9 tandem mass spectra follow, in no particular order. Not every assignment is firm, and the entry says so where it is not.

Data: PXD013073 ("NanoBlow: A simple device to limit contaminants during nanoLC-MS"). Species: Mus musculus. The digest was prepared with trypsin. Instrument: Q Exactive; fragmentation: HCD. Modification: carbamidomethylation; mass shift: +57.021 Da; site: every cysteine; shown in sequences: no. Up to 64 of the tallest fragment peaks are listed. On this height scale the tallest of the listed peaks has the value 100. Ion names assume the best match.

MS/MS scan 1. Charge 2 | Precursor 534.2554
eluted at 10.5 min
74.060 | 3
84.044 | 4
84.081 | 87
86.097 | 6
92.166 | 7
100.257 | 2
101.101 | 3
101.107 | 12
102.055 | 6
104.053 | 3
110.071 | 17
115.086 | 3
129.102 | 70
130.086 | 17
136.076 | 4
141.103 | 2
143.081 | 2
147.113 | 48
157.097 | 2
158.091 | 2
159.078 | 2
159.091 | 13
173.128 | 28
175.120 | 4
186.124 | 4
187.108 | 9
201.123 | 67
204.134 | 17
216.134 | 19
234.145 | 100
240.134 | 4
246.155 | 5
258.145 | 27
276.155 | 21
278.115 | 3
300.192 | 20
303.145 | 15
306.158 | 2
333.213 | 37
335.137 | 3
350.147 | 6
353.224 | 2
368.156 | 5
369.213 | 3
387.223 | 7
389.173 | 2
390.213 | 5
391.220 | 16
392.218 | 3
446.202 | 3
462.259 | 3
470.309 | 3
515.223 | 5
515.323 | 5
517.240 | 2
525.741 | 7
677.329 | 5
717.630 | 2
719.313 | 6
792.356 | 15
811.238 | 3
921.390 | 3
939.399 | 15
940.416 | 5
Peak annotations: {"y_1 +K": 147.113, "y_2 +E": 276.155, "y_5(2+) +VN(+0.98)D": 303.145, "y_6 +N": 719.313, "y_8 +GY": 939.399, "b_2 +KG": 186.124, "b_6": 677.329, "b_7 +D": 792.356, "b_8 +E": 921.390, "y_1-H2O": 129.102, "y_1-NH3": 130.086, "y_2-H2O": 258.145, "b_4-NH3": 446.202, "a_1": 101.107, "prec-NH3(2+)": 525.741, "int(GYN)": 335.137, "imm. E-H2O": 84.044, "imm. K-NH3": 84.081, "imm. E": 102.055, "imm. Y": 136.076}
Match: KGYNVN(+0.98)DEK
Estimated probability: 0.60
Close rivals: KGYN(+0.98)VNDEK (0.35)

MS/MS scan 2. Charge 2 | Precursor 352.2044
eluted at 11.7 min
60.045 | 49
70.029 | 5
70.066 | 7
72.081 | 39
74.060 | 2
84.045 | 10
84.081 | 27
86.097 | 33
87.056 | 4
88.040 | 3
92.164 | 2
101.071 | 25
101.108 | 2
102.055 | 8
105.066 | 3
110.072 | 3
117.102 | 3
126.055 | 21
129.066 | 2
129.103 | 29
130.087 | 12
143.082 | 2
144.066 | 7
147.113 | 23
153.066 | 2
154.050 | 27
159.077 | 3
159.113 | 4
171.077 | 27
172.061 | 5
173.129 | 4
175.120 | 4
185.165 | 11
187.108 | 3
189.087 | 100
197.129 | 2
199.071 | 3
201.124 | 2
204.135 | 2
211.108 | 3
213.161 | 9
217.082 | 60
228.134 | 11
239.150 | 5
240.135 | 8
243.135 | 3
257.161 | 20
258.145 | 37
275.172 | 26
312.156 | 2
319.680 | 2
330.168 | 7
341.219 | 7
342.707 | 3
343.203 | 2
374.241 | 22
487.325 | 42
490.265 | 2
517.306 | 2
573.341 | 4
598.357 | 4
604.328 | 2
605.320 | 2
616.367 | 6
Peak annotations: {"y_1 +K": 147.113, "y_4 +GAV": 374.241, "y_5 +L": 487.325, "y_6 +E": 616.367, "b_2 +SE": 217.082, "b_3 +L": 330.168, "y_1-H2O": 129.103, "y_1-NH3": 130.087, "y_6-H2O": 598.357, "b_2-H2O": 199.071, "b_3-H2O": 312.156, "a_1": 60.045, "a_2": 189.087, "int(GA-CO)": 101.071, "int(GA)": 129.066, "int(GAV)": 228.134, "int(EL)": 243.135, "int(LGAV)": 341.219, "imm. V": 72.081, "imm. E-H2O": 84.045, "imm. K-NH3": 84.081, "imm. L/I": 86.097, "imm. K": 101.108, "imm. E": 102.055}
Match: SELGAVK
Estimated probability: 0.55
Close rivals: something else (0.45)

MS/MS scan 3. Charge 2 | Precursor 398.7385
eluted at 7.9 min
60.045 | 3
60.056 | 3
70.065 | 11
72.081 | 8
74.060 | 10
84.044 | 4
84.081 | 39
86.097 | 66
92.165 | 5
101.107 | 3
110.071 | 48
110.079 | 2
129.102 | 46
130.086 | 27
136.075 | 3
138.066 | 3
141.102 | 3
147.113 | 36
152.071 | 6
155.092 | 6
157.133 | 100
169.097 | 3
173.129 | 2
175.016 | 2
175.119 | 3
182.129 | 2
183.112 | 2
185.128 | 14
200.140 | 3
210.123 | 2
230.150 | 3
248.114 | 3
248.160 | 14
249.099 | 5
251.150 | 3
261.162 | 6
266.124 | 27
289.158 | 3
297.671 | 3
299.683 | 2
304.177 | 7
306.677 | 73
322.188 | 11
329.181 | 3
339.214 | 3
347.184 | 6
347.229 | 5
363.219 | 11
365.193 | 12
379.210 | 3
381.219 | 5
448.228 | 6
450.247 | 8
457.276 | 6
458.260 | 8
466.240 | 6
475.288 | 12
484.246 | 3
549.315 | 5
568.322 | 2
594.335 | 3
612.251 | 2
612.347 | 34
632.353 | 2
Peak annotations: {"y_1 +K": 147.113, "y_2 +T": 248.160, "y_3 +V": 347.229, "y_4 +Q": 475.288, "y_5 +H": 612.347, "y_5(2+)": 306.677, "y_6(2+) +I": 363.219, "b_2 +AI": 185.128, "b_3 +H": 322.188, "b_4 +Q": 450.247, "b_5 +V": 549.315, "y_1-H2O": 129.102, "y_1-NH3": 130.086, "y_2-H2O": 230.150, "y_4-H2O": 457.276, "y_4-NH3": 458.260, "y_5-H2O": 594.335, "y_5-H2O(2+)": 297.671, "b_3-H2O": 304.177, "b_6-H2O": 632.353, "a_2": 157.133, "int(IH)": 251.150, "int(HQ)": 266.124, "int(QVT)": 329.181, "int(HQV)": 365.193, "int(IHQ)": 379.210, "int(HQVT)": 466.240, "imm. V": 72.081, "imm. T": 74.060, "imm. Q-NH3": 84.044, "imm. K-NH3": 84.081, "imm. L/I": 86.097, "imm. K": 101.107, "imm. H": 110.071}
Match: AIHQVTK
Estimated probability: 0.99

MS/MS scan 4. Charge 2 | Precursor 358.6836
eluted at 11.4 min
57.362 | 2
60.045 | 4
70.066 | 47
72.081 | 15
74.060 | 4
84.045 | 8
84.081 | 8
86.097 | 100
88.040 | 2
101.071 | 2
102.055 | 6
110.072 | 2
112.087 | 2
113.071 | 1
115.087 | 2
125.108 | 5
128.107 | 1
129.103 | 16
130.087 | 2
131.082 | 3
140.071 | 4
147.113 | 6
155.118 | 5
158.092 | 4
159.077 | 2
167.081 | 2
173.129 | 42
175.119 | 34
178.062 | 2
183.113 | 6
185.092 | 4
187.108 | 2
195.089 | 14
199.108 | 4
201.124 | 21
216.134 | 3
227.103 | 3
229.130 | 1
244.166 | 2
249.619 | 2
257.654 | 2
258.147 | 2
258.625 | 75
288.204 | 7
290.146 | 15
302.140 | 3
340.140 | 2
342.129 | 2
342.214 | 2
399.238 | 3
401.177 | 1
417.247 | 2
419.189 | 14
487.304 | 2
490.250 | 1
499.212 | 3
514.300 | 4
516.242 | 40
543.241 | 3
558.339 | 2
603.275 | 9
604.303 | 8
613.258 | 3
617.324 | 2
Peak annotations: none made
Match: no confident match

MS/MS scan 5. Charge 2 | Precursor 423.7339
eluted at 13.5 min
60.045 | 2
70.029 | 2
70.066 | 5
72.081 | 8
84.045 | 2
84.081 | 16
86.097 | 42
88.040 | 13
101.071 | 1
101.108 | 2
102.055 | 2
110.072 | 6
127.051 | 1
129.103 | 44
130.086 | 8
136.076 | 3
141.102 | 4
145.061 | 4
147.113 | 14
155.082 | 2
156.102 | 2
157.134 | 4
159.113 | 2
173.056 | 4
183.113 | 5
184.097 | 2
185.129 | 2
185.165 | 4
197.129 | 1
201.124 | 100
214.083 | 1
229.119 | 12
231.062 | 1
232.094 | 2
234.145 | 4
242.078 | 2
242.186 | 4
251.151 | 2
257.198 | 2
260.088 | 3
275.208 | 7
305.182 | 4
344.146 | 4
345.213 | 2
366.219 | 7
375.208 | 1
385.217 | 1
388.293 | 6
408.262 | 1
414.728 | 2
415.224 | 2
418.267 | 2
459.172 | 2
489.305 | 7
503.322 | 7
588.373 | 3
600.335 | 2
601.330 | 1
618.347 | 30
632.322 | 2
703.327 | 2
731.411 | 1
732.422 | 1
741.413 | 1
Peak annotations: none made
Match: unidentified

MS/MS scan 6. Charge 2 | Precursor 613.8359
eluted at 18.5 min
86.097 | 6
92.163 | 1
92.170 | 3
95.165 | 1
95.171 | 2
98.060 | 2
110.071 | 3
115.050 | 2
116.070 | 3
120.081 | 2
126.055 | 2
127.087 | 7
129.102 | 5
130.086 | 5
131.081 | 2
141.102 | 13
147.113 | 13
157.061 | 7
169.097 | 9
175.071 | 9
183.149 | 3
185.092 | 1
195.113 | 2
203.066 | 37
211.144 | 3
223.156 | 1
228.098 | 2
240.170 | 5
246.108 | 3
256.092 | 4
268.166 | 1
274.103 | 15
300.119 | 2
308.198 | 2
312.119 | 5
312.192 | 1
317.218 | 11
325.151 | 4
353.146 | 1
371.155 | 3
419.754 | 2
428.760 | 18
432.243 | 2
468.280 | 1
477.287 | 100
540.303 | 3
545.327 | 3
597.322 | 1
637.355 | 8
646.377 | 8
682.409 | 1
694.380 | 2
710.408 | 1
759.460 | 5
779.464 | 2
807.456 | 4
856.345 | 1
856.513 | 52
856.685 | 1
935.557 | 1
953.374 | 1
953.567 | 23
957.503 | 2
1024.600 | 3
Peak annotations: {"y_1 +K": 147.113, "y_3 +GI": 317.218, "y_4 +D": 432.243, "y_5 +L": 545.327, "y_6 +T": 646.377, "y_7 +L": 759.460, "y_8 +P": 856.513, "y_8(2+)": 428.760, "y_9 +P": 953.567, "y_9(2+)": 477.287, "y_10 +A": 1024.600, "b_2 +SD": 203.066, "b_3 +A": 274.103, "b_4 +P": 371.155, "y_1-H2O": 129.102, "y_1-NH3": 130.086, "y_8-H2O(2+)": 419.754, "y_9-H2O": 935.557, "y_9-H2O(2+)": 468.280, "b_3-H2O": 256.092, "b_4-H2O": 353.146, "a_2": 175.071, "a_3": 246.108, "int(AP-CO)": 141.102, "int(AP)": 169.097, "int(PL-CO)": 183.149, "int(PP)": 195.113, "int(PL)": 211.144, "int(PPL)": 308.198, "int(PLT)": 312.192, "int(PLTLD)": 540.303, "int(PLTLDG)": 597.322, "int(PPLTLD)": 637.355, "imm. L/I": 86.097}
Match: SDAPPLTLDGIK
Estimated probability: 0.99

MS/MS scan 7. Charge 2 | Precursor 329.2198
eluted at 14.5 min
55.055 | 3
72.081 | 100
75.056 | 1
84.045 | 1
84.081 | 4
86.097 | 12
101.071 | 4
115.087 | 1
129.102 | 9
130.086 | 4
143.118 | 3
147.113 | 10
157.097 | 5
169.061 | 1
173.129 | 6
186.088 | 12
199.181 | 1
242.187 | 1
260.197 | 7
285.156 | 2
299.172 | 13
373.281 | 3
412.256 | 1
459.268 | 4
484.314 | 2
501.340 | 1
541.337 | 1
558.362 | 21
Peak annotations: none made
Match: none found

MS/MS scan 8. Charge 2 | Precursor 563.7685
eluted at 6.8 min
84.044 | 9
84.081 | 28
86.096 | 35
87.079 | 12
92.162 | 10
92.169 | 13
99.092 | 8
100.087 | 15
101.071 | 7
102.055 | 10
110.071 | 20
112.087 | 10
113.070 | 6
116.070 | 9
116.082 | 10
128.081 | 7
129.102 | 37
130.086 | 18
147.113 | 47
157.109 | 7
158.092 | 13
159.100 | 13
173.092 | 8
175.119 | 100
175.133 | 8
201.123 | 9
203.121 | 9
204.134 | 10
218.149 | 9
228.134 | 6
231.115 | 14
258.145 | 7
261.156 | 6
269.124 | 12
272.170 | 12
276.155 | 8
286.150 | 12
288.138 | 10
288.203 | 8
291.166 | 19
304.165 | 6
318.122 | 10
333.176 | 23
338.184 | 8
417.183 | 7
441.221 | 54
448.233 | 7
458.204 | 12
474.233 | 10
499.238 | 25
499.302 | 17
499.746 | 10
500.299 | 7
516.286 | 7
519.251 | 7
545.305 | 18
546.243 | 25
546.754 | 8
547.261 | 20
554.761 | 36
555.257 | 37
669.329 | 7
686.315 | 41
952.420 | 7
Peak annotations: {"y_1 +R": 175.119, "y_2 +E": 304.165, "y_3 +H": 441.221, "y_5 +IN(+0.98)": 669.329, "y_8(2+) +RGD": 499.238, "b_2 +ER": 286.150, "b_4 +GD": 458.204, "b_6 +IN(+0.98)": 686.315, "b_8 +HE": 952.420, "y_1-H2O": 157.109, "y_1-NH3": 158.092, "b_2-NH3": 269.124, "a_1": 102.055, "prec-H2O(2+)": 554.761, "prec-NH3(2+)": 555.257, "imm. E-H2O": 84.044, "imm. L/I": 86.096, "imm. H": 110.071, "imm. R-NH3": 112.087}
Match: ERGDIN(+0.98)HER
Estimated probability: 0.95

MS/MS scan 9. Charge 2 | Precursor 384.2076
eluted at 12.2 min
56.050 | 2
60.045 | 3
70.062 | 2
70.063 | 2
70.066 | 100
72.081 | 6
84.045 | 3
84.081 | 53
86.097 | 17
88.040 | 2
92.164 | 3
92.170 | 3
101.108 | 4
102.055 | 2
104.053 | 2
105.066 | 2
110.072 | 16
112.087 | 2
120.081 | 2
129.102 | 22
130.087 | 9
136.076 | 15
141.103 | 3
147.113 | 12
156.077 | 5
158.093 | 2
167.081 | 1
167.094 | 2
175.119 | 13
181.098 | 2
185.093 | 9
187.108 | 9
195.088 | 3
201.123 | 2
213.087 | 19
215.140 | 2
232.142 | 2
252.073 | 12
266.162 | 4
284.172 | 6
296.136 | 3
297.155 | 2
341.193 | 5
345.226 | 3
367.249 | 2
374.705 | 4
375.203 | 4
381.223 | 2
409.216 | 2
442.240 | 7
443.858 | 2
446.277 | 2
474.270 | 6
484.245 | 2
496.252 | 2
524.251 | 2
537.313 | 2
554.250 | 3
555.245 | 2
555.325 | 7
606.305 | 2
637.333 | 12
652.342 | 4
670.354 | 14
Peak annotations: {"y_1 +K": 147.113, "y_2 +H": 284.172, "y_3 +G": 341.193, "y_4 +T": 442.240, "y_5 +I": 555.325, "y_6 +D": 670.354, "b_2 +PD": 213.087, "b_5 +ITG": 484.245, "y_1-H2O": 129.102, "y_1-NH3": 130.087, "y_2-H2O": 266.162, "y_5-H2O": 537.313, "y_6-H2O": 652.342, "a_2": 185.093, "prec-H2O(2+)": 375.203, "int(GH-CO)": 167.094, "int(GH)": 195.088, "int(IT)": 215.140, "int(TGH)": 296.136, "imm. P": 70.066, "imm. K-NH3": 84.081, "imm. L/I": 86.097, "imm. D": 88.040, "imm. K": 101.108, "imm. H": 110.072}
Match: PDITGHK
Estimated probability: 0.99